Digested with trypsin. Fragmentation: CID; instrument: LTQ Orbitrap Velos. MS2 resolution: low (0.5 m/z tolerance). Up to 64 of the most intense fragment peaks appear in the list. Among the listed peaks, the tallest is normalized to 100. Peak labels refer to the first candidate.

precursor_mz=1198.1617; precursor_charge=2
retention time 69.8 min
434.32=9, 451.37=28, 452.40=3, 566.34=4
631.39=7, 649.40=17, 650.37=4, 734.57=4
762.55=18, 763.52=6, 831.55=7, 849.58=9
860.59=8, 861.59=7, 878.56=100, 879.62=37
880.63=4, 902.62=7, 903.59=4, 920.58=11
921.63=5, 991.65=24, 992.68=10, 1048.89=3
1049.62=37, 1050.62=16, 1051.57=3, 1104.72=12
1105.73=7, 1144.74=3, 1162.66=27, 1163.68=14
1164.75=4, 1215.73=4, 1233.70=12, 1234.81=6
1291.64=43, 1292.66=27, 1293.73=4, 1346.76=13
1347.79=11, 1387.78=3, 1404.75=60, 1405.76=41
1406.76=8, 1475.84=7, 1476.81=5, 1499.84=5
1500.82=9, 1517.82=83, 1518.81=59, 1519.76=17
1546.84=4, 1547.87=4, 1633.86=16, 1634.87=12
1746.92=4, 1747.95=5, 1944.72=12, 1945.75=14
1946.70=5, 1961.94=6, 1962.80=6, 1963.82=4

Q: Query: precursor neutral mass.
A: The value is 2394.309 Da, the product of (m/z − 1.00728) and 2.

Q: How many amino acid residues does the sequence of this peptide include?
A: The peptide has 16 residues.

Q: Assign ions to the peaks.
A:
b1	434.32
y1	451.37
y1 isotope	452.40
y2	566.34
b3-H2O	631.39
b3	649.40
b3 isotope	650.37
a4	734.57
b4	762.55
b5-H2O	831.55
b5	849.58
y5-H2O	860.59
y5	878.56
y5 isotope	879.62
b6-H2O	902.62
b6	920.58
b6 isotope	921.63
y6	991.65
y6 isotope	992.68
b7	1049.62
b7 isotope	1050.62
y7	1104.72
y7 isotope	1105.73
b8-H2O	1144.74
b8	1162.66
b8 isotope	1163.68
y8-H2O	1215.73
y8	1233.70
y8 isotope	1234.81
b9	1291.64
b9 isotope	1292.66
y9	1346.76
y9 isotope	1347.79
b10-NH3	1387.78
b10	1404.75
b10 isotope	1405.76
y10	1475.84
y10 isotope	1476.81
b11-H2O	1499.84
b11-NH3	1500.82
b11	1517.82
b11 isotope	1518.81
y11	1546.84
y11 isotope	1547.87
y12	1633.86
y12 isotope	1634.87
y13	1746.92
y13 isotope	1747.95

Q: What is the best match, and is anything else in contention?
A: (itraq8)-ESQISAEIELLPTNDK(itraq8) [99%]

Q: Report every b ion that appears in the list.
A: b1, b3, b4, b5, b6, b7, b8, b9, b10 and b11.

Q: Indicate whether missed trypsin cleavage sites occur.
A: No missed cleavages.

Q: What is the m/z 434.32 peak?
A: The peak at m/z 434.32 comes from b1, that is, the first residue (E), charge 1+.